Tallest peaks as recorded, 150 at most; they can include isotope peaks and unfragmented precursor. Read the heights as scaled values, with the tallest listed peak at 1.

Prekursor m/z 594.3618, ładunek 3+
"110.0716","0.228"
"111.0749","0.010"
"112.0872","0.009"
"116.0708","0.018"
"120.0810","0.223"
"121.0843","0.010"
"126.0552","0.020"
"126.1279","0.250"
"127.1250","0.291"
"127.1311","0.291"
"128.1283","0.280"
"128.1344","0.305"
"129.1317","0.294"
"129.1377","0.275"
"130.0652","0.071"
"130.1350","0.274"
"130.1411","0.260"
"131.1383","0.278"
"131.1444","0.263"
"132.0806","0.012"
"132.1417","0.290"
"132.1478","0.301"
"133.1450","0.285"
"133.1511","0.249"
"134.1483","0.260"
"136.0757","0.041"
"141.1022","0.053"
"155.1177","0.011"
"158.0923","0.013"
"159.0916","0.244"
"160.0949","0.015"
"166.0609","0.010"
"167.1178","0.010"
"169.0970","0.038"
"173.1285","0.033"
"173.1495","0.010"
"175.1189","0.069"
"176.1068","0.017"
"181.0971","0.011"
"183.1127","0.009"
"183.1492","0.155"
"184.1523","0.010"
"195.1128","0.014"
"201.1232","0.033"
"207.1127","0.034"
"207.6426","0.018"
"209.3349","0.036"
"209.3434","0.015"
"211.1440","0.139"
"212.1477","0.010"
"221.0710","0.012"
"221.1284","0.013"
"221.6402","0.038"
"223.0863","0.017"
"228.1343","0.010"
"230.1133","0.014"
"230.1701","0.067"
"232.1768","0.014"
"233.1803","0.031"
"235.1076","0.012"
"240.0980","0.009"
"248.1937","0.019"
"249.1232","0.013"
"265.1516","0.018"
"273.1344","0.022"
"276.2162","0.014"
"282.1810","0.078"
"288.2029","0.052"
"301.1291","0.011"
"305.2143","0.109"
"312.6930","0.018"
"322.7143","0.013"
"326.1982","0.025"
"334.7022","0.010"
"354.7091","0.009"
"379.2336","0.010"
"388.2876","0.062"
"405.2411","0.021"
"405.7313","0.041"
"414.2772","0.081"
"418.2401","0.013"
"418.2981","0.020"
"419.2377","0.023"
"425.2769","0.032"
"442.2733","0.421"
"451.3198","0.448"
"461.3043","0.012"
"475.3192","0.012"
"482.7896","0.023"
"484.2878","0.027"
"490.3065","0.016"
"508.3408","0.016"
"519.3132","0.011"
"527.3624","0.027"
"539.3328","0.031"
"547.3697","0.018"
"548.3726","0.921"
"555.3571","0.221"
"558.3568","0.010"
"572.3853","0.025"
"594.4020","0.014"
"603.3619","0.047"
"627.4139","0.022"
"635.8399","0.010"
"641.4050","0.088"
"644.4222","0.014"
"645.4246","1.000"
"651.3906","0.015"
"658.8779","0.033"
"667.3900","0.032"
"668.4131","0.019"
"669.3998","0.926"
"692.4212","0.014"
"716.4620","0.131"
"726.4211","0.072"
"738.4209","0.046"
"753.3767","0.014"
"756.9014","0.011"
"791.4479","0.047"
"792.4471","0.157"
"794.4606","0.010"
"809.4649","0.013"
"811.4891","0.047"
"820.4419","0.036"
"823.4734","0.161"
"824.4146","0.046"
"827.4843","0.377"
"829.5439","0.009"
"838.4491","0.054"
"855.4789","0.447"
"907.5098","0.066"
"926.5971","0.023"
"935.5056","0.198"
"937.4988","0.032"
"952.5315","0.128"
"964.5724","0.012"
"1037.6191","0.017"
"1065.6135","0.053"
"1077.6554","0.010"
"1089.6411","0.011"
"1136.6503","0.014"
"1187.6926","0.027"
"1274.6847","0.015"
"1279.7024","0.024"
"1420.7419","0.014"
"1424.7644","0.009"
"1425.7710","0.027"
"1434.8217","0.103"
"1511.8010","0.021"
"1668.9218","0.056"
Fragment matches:
451.3198 → y(1)
548.3726 → y(2)
645.4246 → y(3)
716.4620 → y(4)
829.5439 → y(5)
926.5971 → y(6)
442.2733 → b(1)
221.6402 → b(1)²⁺
555.3571 → b(2)
669.3998 → b(3)
855.4789 → b(4)
952.5315 → b(5)
1065.6135 → b(6)
1136.6503 → b(7)
627.4139 → y(3)-H2O
651.3906 → b(3)-H2O
326.1982 → b(3)-H2O²⁺
838.4491 → b(4)-NH3
419.2377 → b(4)-H2O²⁺
935.5056 → b(5)-NH3
414.2772 → a(1)
527.3624 → a(2)
641.4050 → a(3)
827.4843 → a(4)
1037.6191 → a(6)
141.1022 → internal-AP-CO
167.1178 → internal-PP-CO
169.0970 → internal-AP
183.1492 → internal-PL-CO
195.1128 → internal-PP
211.1440 → internal-PL
228.1343 → internal-IN
273.1344 → internal-NW-CO
282.1810 → internal-PLA
301.1291 → internal-NW
379.2336 → internal-PLAP
110.0716 → immonium H
159.0916 → immonium W
305.2143 → cleaved tag
126.1279 → tag reporter
127.1250 → tag reporter
127.1311 → tag reporter
128.1283 → tag reporter
128.1344 → tag reporter
129.1317 → tag reporter
129.1377 → tag reporter
130.1350 → tag reporter
130.1411 → tag reporter
131.1383 → tag reporter
131.1444 → tag reporter
132.1417 → tag reporter
132.1478 → tag reporter
133.1450 → tag reporter
133.1511 → tag reporter
134.1483 → tag reporter
111.0749 → immonium H+i
160.0949 → immonium W+i
184.1523 → internal-PL-CO+i
212.1477 → internal-PL+i
First choice: [TMTpro]-HINWPLAPPK[TMTpro]
Estimated probability: 0.99
Mods: a TMTpro tag on the N-terminus and a TMTpro tag on K10 | Precursor error: -0.5 ppm | Matched intensity: 81% | Bonds covered: 9 of 9 | Taxon: Python bivittatus

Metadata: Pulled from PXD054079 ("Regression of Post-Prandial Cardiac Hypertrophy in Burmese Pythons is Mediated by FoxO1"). Material from Python bivittatus was analysed. The sample: material: heart ventricle tissue; mixed: pooled feeding timepoints (TMT multiplex). Peptides were generated by digestion with trypsin. Note that the instrument was Q Exactive HF-X. Where isotope peaks gave a fragment's charge, it was converted to its singly charged m/z.